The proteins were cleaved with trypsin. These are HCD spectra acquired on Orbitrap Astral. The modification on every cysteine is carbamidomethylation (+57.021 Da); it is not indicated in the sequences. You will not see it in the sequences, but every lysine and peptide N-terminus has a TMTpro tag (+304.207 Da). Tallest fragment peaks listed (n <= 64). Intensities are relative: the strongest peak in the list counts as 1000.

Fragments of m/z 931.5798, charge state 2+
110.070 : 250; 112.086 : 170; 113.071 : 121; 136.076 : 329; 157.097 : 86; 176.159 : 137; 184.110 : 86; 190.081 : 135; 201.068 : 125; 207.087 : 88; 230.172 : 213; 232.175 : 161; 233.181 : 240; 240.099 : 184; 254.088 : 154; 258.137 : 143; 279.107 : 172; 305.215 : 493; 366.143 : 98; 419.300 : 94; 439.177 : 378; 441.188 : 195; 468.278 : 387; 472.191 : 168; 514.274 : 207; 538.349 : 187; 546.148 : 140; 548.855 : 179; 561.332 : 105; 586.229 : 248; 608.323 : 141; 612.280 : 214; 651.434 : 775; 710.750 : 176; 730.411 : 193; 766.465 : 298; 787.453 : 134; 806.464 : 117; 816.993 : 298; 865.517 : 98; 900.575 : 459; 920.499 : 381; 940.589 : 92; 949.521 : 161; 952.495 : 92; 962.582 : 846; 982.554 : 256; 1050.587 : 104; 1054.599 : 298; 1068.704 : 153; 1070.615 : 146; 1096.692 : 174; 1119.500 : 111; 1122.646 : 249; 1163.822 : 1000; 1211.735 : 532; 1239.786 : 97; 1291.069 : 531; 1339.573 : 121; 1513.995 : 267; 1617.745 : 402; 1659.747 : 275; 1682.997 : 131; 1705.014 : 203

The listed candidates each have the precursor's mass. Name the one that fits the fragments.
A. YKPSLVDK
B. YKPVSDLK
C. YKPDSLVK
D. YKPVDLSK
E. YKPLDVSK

D
b and y ions matched in the spectrum: 4 for A, 7 for B, 4 for C, 10 for D and 5 for E.

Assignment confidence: confident, 99%
Peak labels: 962.58: y6 | 651.43: y3 | 1211.74: b5 | 305.22: tag ion | 900.58: b2 | 468.28: b1 | 136.08: Y immonium | 766.47: y4 | 538.35: y2 | 548.86: b4²⁺ | 1096.69: b4 | 1068.70: a4 | 865.52: y5